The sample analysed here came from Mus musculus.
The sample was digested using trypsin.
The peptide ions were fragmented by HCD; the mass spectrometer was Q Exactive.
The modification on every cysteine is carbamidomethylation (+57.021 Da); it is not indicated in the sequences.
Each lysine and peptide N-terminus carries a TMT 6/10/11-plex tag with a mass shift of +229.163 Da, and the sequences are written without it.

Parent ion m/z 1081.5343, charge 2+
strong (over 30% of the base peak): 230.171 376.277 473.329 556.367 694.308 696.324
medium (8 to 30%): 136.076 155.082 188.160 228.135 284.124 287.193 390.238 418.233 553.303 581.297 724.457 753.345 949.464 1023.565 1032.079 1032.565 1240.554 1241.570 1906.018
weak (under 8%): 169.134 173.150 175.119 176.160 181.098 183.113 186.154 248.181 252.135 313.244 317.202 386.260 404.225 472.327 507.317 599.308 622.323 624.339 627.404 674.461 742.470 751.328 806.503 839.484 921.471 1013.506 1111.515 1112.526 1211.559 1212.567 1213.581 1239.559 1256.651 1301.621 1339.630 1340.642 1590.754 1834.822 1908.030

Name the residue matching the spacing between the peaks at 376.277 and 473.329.
The gap is 97.052, which matches proline (P), residue mass 97.053.

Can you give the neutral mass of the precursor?
Using (m/z − 1.00728) × 2, the mass is 2161.054 Da.

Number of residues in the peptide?
Number of residues: 15.

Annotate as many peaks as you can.
y1+ 376.277, y2+ 473.329, b1+ 287.193, b2+ 418.233, b3+ 581.297, b4+ 696.324, b5+ 753.345, b7+ 949.464, b8+ 1112.526, b9+ 1241.570, b10+ 1340.642, y3-H3PO4+ 556.367, y4-H3PO4+ 627.404, y5-H3PO4+ 724.457, a2+ 390.238, a3+ 553.303, a7+ 921.471, a9+ 1213.581, internal GP 155.082, immonium Y 136.076, cleaved tag 230.171

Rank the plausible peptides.
#1 GMYDGPVYEVPAT[Phospho]PK (prob. 99%)